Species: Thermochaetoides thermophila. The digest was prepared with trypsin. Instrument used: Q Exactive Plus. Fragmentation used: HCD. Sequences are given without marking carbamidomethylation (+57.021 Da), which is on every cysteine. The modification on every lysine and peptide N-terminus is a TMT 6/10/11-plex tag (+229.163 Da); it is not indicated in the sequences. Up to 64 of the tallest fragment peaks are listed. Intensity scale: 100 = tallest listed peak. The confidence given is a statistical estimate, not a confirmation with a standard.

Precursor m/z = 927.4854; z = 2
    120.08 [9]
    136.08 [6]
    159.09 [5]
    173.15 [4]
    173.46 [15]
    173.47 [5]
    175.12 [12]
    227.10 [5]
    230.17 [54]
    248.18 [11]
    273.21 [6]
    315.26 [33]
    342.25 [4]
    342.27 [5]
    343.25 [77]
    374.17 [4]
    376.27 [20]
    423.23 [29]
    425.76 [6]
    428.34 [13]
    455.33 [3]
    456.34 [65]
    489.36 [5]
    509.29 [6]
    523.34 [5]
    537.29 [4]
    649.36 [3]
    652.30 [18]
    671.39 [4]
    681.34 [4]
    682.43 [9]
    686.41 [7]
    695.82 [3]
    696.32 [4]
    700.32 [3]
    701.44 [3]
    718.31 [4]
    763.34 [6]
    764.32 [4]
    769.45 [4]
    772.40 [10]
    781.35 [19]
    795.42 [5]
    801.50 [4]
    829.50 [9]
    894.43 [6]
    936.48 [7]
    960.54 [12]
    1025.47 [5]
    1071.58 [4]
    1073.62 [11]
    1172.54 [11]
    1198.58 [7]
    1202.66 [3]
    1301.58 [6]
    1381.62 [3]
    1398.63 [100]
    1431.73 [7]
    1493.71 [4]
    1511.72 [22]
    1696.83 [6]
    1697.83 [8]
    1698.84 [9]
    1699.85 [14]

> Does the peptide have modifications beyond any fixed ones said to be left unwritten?
Yes. Present: deamidation on Q8.

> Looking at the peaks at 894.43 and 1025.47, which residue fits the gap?
The step is 131.04; methionine (M) has residue mass 131.04 and matches it.

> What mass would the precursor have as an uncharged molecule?
It comes to 1852.956 Da, via (m/z − 1.00728) × 2.

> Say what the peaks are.
y1+ at 175.12; y3+ at 423.23; y6+ at 652.30; y7+ at 781.35; y8+ at 894.43; y9+ at 1025.47; y10+ at 1172.54; y11+ at 1301.58; y12+ at 1398.63; y13+ at 1511.72; b1+ at 343.25; b2+ at 456.34; b4+ at 682.43; b5+ at 829.50; b6+ at 960.54; b7+ at 1073.62; b8+ at 1202.66; b11+ at 1431.73; y7-H2O+ at 763.34; y7-NH3+ at 764.32; y12-NH3+ at 1381.62; y13-H2O+ at 1493.71; a1+ at 315.26; a2+ at 428.34; a5+ at 801.50; int(PE) at 227.10; int(PEF) at 374.17; imm. F at 120.08; tag ion at 230.17

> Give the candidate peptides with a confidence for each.
* IIPEFMLQ[Deamidated]GGDFTR [99%]

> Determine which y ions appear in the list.
y1, y3, y6, y7, y8, y9, y10, y11, y12 and y13.

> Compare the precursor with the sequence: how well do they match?
Since the calculated m/z is 927.4871, the error works out to -1.8 ppm.

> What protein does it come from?
Peptidyl-prolyl cis-trans isomerase (CTHT_0055370, G0SBZ8, Chaetomium thermophilum), residues 117 to 130.